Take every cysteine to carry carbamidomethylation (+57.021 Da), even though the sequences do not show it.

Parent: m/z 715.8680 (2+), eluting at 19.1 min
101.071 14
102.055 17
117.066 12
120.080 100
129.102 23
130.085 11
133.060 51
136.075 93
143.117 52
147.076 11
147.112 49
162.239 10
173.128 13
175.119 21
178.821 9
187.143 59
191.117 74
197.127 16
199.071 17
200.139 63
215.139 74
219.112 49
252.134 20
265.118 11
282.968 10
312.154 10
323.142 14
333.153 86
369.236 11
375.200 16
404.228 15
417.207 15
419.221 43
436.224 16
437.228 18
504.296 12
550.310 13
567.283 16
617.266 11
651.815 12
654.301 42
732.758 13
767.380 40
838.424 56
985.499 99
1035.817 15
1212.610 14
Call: AFNIFAISQYEK
Probability: 0.99
Modified residues: none
Elemental formula: C68H99N15O19
Theoretical neutral mass: 1429.7242 Da
Precursor mass error: -1.9 ppm
Intensity explained: 54%
Backbone bonds with an ion: 8 of 11
Source protein: Ubiquitin domain-containing protein (DDB_G0269462, Q55DZ2)
Position in protein: 2101-2112
Organism: Dictyostelium discoideum
Observed mass: 1429.721 Da
Termini: one end was not made by the enzyme
Order not shown by the fragments: A1-F2, Q9-E11
Peaks accounted for: [(101.071, "Q immonium"), (102.055, "E immonium"), (120.080, "F immonium"), (129.102, "y1-H2O"), (130.085, "y1-NH3"), (136.075, "Y immonium"), (147.112, "y1"), (191.117, "a2"), (219.112, "b2"), (333.153, "b3"), (375.200, "y6-H2O++"), (567.283, "y4"), (654.301, "y5"), (767.380, "y6"), (838.424, "y7"), (985.499, "y8"), (1212.610, "y10")]

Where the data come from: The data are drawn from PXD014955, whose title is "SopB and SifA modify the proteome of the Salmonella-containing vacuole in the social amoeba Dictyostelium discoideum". Organisms in this study: Dictyostelium discoideum and Salmonella enterica subsp. enterica serovar Typhimurium str. 14028S. Vacuole-enriched fractions run on NuPAGE 4-12% gel, each lane cut into 10 slices, reduced, alkylated, in-gel trypsin digestion, C18 desalting; nano-LC (EASY-nLC 1000, 15 cm C18, 30 min gradient) on Q Exactive Plus, DDA top-10 HCD. The sample: fraction: gel slice 2. The peptides result from digestion with trypsin. Fragmentation mode: HCD.